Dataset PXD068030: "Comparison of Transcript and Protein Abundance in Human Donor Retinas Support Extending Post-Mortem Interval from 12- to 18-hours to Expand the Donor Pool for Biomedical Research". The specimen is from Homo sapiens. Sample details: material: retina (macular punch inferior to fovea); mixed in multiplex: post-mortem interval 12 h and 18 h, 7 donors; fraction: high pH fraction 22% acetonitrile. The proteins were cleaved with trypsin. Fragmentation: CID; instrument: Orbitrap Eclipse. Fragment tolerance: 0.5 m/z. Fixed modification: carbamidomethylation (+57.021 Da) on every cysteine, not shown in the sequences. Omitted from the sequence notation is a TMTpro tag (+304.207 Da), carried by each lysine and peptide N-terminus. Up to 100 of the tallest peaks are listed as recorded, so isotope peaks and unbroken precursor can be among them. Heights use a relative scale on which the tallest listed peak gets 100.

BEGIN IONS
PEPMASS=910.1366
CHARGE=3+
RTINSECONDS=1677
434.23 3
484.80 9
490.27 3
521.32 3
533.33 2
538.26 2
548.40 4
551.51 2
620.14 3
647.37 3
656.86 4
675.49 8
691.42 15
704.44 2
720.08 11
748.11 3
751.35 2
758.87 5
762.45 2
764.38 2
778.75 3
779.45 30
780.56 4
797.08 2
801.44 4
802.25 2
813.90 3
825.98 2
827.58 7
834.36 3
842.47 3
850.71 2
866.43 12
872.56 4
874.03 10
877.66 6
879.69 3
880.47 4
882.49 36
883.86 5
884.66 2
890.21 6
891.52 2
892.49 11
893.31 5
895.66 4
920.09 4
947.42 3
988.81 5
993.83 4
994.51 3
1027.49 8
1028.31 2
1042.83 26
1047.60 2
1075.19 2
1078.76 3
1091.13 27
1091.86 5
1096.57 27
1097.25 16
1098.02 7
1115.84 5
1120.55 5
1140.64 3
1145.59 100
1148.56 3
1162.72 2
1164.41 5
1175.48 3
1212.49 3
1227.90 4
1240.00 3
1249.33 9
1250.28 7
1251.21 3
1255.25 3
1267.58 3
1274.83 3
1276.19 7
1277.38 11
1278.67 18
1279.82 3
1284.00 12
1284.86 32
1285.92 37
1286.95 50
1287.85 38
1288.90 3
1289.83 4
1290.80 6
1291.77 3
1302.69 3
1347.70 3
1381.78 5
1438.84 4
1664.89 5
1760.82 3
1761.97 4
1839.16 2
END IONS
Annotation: y2 +PK (548.40) | y3 +R (704.44) | y5++ +TY (484.80) | y7 +GD (1140.64) | y9 +GS (1284.86) | y10 +P (1381.78) | y10++ (691.42) | y11 +G (1438.84) | y11++ (720.08) | y13++ +SQ (827.58) | y14++ +Q (891.52) | y15++ +G (920.09) | y17++ +SQ (1027.49) | b2 +GQ (490.27) | b4 +GQ (675.49) | b5 +S (762.45) | b7 +QG (947.42) | b9 +QS (1162.72) | b10 +Q (1290.80) | b11 +G (1347.70) | b16 (1760.82) | b19++ +TYR (1091.13) | y14-H2O++ (882.49) | b9-NH3 (1145.59) | b10 M+1 (1291.77)
Candidates, best first: {"GQGQSQGQSQGPGSGDTYRPK": "99%"}
Explained intensity: 37% | Cleavages seen: 14 of 20 | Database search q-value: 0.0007